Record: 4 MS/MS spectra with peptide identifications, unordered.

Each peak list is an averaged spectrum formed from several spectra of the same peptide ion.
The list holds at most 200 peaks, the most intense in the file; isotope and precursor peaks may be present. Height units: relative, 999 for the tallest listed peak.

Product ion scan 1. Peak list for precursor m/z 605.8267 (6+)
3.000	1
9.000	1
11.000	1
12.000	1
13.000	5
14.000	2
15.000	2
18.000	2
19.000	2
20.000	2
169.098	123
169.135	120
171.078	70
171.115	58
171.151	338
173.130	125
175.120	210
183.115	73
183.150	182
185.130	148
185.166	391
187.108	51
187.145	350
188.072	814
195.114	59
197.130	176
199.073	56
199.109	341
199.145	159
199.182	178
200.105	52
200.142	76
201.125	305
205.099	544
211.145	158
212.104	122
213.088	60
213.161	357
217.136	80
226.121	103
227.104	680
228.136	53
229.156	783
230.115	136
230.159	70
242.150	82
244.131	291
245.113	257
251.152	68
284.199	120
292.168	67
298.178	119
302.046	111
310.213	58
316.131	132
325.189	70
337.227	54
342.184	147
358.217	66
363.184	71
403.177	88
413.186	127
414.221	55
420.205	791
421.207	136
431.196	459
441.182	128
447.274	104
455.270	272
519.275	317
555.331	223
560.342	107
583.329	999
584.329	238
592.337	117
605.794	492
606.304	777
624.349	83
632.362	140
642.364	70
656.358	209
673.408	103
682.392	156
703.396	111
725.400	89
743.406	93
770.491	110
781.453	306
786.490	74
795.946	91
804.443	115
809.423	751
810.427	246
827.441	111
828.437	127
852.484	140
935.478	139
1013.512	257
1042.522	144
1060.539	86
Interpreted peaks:
m/z 175.12: y_1
m/z 363.18: y_3
m/z 420.21: y_4
m/z 519.28: y_5
m/z 632.36: y_6
m/z 703.40: y_7
m/z 804.44: y_8
m/z 935.48: y_9
m/z 171.12: b_3 2+
m/z 555.33: b_5
m/z 642.36: b_6
m/z 743.41: b_7
m/z 1060.54: b_10
m/z 403.18: y_4-NH3
m/z 624.35: b_6-H2O
m/z 725.40: b_7-H2O
m/z 827.44: b_8-NH3
m/z 414.22: b_8-NH3 2+
m/z 1042.52: b_10-H2O
m/z 421.21: y_4 isotope
Possible sequences: {"ARLDVSTTESLLIDKAQQLTLTAPEMTALVGGMR": 0.90}
Explained intensity: 17%
Order not fixed by the main ion series: A1-L3, D4-V5, T8-S10, L11-E25, G32-M33

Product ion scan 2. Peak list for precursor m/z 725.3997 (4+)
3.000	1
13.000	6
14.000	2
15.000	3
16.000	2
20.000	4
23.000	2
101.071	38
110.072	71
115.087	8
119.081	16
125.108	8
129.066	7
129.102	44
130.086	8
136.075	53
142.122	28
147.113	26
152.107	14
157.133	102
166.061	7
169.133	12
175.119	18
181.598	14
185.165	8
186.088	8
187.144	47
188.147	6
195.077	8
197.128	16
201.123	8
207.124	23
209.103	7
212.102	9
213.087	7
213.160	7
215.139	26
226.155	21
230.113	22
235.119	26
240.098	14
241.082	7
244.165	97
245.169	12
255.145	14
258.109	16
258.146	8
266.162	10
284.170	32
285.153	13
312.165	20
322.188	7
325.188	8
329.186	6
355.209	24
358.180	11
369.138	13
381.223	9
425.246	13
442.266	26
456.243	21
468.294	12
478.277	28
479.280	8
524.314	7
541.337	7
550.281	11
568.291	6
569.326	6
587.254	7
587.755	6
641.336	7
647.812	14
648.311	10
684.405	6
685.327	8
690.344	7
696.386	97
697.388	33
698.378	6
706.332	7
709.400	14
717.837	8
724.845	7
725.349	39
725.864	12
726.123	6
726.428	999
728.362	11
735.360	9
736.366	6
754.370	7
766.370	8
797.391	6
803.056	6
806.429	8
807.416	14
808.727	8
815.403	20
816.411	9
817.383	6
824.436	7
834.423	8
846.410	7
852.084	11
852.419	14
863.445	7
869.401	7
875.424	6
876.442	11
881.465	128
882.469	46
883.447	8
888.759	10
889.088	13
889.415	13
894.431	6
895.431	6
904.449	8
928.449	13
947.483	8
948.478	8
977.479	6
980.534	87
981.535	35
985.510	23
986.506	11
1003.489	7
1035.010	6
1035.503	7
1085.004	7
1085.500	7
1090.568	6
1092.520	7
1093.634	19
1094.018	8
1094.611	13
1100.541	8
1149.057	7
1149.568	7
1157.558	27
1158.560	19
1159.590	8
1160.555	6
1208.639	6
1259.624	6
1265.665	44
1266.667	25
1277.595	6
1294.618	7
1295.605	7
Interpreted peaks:
m/z 147.11: y_1
m/z 284.17: y_2
m/z 355.21: y_3
m/z 468.29: y_4
m/z 696.39: y_6
m/z 881.47: y_8
m/z 980.53: y_9
m/z 1208.64: y_11
m/z 1265.67: y_12
m/z 129.10: y_1-H2O
m/z 130.09: y_1-NH3
m/z 266.16: y_2-H2O
m/z 807.42: y_7-NH3
m/z 285.15: int. VGQ
m/z 322.19: int. LAH
m/z 550.28: int. PMLAH
m/z 101.07: imm(Q)
m/z 110.07: imm(H)
m/z 697.39: y_6 isotope
m/z 882.47: y_8 isotope
m/z 981.54: y_9 isotope
m/z 1266.67: y_12 isotope
Possible sequences: {"DKQLRTNVPHIFAIGDIVGQPMLAHK": 0.90}
Explained intensity: 24%
Order not fixed by the main ion series: D1-I14, D16-I17, G19-Q20, P21-M22

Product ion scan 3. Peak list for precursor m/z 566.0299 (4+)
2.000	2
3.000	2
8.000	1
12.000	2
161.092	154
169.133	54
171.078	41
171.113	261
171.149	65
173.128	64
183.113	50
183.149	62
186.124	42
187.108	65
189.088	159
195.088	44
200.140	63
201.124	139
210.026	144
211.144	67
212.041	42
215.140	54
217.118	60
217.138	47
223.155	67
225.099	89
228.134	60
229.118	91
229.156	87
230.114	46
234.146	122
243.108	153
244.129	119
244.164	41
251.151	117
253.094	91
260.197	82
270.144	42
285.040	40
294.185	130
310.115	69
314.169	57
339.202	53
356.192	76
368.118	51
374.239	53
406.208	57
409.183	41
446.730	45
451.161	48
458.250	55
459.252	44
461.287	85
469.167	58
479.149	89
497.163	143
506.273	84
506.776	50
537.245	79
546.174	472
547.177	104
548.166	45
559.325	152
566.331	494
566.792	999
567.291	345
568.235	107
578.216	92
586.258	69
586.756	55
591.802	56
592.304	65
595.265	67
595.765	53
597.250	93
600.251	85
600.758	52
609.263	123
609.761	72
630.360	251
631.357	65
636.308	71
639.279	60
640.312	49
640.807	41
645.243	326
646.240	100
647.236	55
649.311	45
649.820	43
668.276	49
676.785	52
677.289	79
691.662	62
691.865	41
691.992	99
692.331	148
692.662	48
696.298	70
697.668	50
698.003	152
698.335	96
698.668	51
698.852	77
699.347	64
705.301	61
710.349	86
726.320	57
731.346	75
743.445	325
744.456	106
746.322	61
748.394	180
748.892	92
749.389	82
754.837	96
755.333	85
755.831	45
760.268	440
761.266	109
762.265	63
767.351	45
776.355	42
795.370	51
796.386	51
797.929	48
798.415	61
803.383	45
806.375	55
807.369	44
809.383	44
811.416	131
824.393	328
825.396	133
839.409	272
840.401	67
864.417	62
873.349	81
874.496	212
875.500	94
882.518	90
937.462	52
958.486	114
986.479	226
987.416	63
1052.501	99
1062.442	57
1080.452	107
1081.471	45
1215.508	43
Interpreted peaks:
m/z 260.20: y_2
m/z 374.24: y_3
m/z 559.33: y_5
m/z 630.36: y_6
m/z 743.45: y_7
m/z 874.50: y_8
m/z 506.27: y_9 2+
m/z 591.80: y_11 2+
m/z 649.31: y_12 2+
m/z 698.85: y_13 2+
m/z 748.39: y_14 2+
m/z 797.93: y_15 2+
m/z 697.67: y_19 3+
m/z 171.11: b_2
m/z 640.31: y_12-H2O 2+
m/z 807.37: b_15-H2O 2+
m/z 506.78: y_9 2+ isotope
m/z 592.30: y_11 2+ isotope
m/z 631.36: y_6 isotope
m/z 640.81: y_12-H2O 2+ isotope
m/z 649.82: y_12 2+ isotope
m/z 699.35: y_13 2+ isotope
m/z 744.46: y_7 isotope
m/z 748.89: y_14 2+ isotope
m/z 749.39: y_14 2+ 2nd isotope
m/z 875.50: y_8 isotope
Possible sequences: {"AVEDDHVVVDGNHMLAGQNLK": 0.99}
Explained intensity: 18%
Order not fixed by the main ion series: A1-V2, E3-H6, G11-N12, G17-Q18, L20-K21

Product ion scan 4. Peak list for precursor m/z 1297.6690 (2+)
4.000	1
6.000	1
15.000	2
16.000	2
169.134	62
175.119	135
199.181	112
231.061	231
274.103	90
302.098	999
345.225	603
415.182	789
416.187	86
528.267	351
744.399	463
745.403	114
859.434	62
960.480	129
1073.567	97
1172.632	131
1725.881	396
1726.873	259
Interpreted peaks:
m/z 175.12: y_1
m/z 345.23: y_3
m/z 744.40: y_7
m/z 859.43: y_8
m/z 960.48: y_9
m/z 1073.57: y_10
m/z 1172.63: y_11
m/z 1725.88: y_16
m/z 231.06: b_2
m/z 302.10: b_3
m/z 415.18: b_4
m/z 528.27: b_5
m/z 274.10: a_3
m/z 416.19: b_4 isotope
m/z 745.40: y_7 isotope
m/z 1726.87: y_16 isotope
Possible sequences: {"DDAIIILDPVNQDVITDGLNN[+0.9840]GIR": 0.98}
Explained intensity: 97%
Order not fixed by the main ion series: I6-D8, P9-D13, G18-N21, G22-I23

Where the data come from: This one is from Escherichia coli. Fragmentation | HCD.